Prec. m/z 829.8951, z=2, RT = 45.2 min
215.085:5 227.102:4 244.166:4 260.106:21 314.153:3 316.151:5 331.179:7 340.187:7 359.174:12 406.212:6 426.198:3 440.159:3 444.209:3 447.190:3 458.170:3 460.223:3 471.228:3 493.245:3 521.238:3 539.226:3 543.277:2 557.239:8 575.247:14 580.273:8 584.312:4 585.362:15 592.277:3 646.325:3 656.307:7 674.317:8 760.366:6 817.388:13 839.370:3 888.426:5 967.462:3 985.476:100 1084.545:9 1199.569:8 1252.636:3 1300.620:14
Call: GAMVTDVPAGPAADAGMK
Probability: 0.99
Next best: none
Chemical formula: C69H115N19O24S2
Theoretical neutral mass: 1657.7804 Da
Intensity explained: 79%
Bond coverage: 11 of 17
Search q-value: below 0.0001
Taxon: Paracoccus denitrificans
Residues whose order the peaks leave open: G1-M3, P11-A12, A15-K18
Peak labels:
- 260.106: b3
- 316.151: internal-VTD
- 331.179: a4
- 359.174: b4
- 406.212: y4
- 426.198: internal-PAADA
- 447.190: internal-MVTD
- 460.223: b5
- 493.245: y11++
- 521.238: y5
- 557.239: b6-H2O
- 575.247: b6
- 592.277: y6
- 646.325: a7
- 656.307: b7-H2O
- 674.317: b7
- 760.366: y8
- 817.388: y9
- 888.426: y10
- 967.462: y11-H2O
- 985.476: y11
- 1084.545: y12
- 1199.569: y13
- 1300.620: y14

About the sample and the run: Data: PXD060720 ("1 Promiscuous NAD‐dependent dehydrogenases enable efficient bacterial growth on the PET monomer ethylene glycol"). The sample is from Paracoccus denitrificans SD1. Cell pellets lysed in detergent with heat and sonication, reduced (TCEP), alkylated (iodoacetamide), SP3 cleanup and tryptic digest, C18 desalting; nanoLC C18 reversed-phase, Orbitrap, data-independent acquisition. Experimental condition: material: cells. The protease used was trypsin. Fragment spectra were generated by HCD and measured on Orbitrap Exploris 480.